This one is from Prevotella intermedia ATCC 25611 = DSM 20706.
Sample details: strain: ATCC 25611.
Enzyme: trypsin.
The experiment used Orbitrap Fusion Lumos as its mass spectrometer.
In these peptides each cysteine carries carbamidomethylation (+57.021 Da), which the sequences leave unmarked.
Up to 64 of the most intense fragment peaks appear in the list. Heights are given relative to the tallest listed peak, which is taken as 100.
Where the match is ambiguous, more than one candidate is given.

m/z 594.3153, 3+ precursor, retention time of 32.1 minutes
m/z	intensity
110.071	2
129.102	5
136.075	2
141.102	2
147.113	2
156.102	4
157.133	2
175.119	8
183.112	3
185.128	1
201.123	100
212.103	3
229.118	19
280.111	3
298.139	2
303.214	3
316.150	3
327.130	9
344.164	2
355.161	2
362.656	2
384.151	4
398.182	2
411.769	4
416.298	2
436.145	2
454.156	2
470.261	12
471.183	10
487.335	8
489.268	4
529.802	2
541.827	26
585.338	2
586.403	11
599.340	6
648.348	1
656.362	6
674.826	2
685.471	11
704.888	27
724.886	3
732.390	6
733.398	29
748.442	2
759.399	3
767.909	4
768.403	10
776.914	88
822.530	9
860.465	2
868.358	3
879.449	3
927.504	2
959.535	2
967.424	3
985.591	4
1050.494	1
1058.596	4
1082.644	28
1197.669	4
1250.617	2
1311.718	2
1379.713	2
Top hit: DISGPNDPYHVVAIKR
Conf.: 0.99
Mods: none
Chemical formula: C79H125N23O24
Monoisotopic mass: 1779.9268 Da
Precursor mass error: -1.5 ppm
Share of listed intensity explained: 84%
Bond coverage: 14 of 15
Peak labels: 110.071: immonium H | 136.075: immonium Y | 157.133: int AI-CO | 175.119: y(1) | 185.128: int AI | 201.123: a(2) | 212.103: int PN | 229.118: b(2) | 298.139: b(3)-H2O | 303.214: y(2) | 316.150: b(3) | 327.130: int PND | 355.161: b(4)-H2O | 384.151: int GPND | 398.182: int PYH | 411.769: y(7) 2+ | 416.298: y(3) | 487.335: y(4) | 489.268: y(13) 3+ | 541.827: y(9) 2+ | 586.403: y(5) | 599.340: y(10) 2+ | 656.362: y(11) 2+ | 685.471: y(6) | 704.888: y(12) 2+ | 724.886: y(13)-NH3 2+ | 733.398: y(13) 2+ | 767.909: y(14)-H2O 2+ | 768.403: y(14)-NH3 2+ | 776.914: y(14) 2+ | 822.530: y(7) | 985.591: y(8) | 1082.644: y(9) | 1197.669: y(10) | 1311.718: y(11)